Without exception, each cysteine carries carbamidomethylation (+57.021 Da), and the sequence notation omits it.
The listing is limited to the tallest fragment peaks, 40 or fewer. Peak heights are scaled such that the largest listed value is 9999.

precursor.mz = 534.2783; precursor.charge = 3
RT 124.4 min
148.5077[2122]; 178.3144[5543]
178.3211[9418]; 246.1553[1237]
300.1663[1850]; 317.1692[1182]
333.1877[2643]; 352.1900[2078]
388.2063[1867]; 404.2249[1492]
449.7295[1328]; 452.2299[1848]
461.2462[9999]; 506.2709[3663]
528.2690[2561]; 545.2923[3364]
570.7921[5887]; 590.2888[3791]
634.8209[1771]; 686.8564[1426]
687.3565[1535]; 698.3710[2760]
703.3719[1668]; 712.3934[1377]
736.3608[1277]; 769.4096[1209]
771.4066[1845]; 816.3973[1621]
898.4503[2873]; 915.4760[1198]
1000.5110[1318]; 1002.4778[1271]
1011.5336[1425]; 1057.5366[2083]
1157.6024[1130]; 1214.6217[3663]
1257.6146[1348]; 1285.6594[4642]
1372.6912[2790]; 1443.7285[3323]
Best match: LDVAEGLAELEGASAR
Probability correct: 99%
Mods: none
Error: +1.7 ppm
Share of listed intensity explained: 63%
Bonds covered: 14 of 15
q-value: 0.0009
Residues the ladder does not order: A4-E5
Marked peaks:
148.5077[2122] ?; 178.3144[5543] ?
178.3211[9418] ?; 246.1553[1237] y2
300.1663[1850] ?; 317.1692[1182] z3
333.1877[2643] y3; 352.1900[2078] y7++
388.2063[1867] z4; 404.2249[1492] y4
449.7295[1328] ?; 452.2299[1848] y9++
461.2462[9999] y5; 506.2709[3663] ?
528.2690[2561] b5; 545.2923[3364] c5
570.7921[5887] ?; 590.2888[3791] y6
634.8209[1771] ?; 686.8564[1426] y14++
687.3565[1535] z7; 698.3710[2760] b7
703.3719[1668] y7; 712.3934[1377] ?
736.3608[1277] z15++; 769.4096[1209] b8
771.4066[1845] ?; 816.3973[1621] z8
898.4503[2873] b9; 915.4760[1198] c9
1000.5110[1318] z10; 1002.4778[1271] ?
1011.5336[1425] b10; 1057.5366[2083] z11
1157.6024[1130] c11; 1214.6217[3663] c12
1257.6146[1348] z13; 1285.6594[4642] c13
1372.6912[2790] ?; 1443.7285[3323] c15

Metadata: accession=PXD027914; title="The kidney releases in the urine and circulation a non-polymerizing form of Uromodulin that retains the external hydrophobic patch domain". The peptides result from digestion with trypsin. Precursor fragmentation: EThcD.